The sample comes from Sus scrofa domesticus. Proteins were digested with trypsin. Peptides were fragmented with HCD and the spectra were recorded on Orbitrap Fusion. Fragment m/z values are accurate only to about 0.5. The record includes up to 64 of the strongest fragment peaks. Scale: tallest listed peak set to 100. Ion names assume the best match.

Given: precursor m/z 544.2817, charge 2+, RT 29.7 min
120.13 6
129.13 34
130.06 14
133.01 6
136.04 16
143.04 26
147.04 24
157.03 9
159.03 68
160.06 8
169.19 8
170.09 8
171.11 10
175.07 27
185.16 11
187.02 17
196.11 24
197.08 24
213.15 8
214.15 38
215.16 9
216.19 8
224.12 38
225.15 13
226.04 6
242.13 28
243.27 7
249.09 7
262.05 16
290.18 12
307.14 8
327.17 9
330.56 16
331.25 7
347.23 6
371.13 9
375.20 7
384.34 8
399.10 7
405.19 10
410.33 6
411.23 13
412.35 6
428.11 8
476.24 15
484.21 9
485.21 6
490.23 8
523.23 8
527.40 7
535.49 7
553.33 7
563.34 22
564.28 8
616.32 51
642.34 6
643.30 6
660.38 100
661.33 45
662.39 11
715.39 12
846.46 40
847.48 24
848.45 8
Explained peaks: 157.03 y_1-H2O+ | 159.03 imm. W | 175.07 y_1+ | 214.15 a_2+ | 224.12 b_2-H2O+ | 242.13 b_2+ | 405.19 y_3+ | 410.33 b_3-H2O+ | 411.23 b_3-NH3+ | 428.11 b_3+ | 476.24 y_4+ | 535.49 parent-H2O++ | 563.34 y_5+ | 564.28 y_5+ isotope | 642.34 y_6-H2O+ | 660.38 y_6+ | 661.33 y_6+ isotope | 846.46 y_7+ | 847.48 y_7+ isotope
Putative peptide: QLWPSATER - firm
Modified residues: none
Molecular formula: C48H74N14O15
Monoisotopic mass: 1086.5458 Da
Share of listed intensity explained: 49%
Cleavages seen: 6 of 8
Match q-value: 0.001
Order taken from the database: Q1-L2, T7-E8